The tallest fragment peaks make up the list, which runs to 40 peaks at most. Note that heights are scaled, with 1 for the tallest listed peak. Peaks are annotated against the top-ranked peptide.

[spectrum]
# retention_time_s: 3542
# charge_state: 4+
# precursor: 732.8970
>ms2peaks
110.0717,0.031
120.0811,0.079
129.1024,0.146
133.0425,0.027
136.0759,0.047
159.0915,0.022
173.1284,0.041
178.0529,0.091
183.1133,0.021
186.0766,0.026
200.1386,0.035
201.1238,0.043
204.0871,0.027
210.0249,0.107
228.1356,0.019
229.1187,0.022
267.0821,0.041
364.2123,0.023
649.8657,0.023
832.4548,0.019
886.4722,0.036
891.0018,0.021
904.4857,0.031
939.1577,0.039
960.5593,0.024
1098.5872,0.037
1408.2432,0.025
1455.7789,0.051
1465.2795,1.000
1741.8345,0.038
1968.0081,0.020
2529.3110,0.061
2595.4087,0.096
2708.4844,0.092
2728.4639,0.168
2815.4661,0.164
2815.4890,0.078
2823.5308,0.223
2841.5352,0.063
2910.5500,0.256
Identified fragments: imm(F) at 120.08, imm(W) at 159.09, a2 at 173.13, b2-H2O at 183.11, b2 at 201.12, y21+++ at 886.47, y23+++ at 939.16, y8 at 960.56, y23++ at 1408.24, b14 at 1741.83, y20 at 2529.31, b21 at 2595.41, b22 at 2708.48, y22 at 2728.46, y23 at 2815.49, b23 at 2823.53
Likeliest peptide: LSAKMREWFSETFQKVKEKLKIDS
How sure: fairly high
Runners-up: none in contention
Modifications: none; Elemental formula: C133H214N34O38S; Intensity explained: 32%; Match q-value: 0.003; Source protein: Apolipoprotein C-I (APOC1, P02654); Position in protein: 60-83; Neutral mass: 2927.559 Da

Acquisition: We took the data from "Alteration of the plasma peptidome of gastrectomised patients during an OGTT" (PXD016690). The analysed material came from Homo sapiens. Conditions of this sample: material: blood plasma; extract: acetonitrile precipitation and HLB solid-phase extraction (peptides). The samples were not digested with a protease. Spectra were acquired on Q Exactive.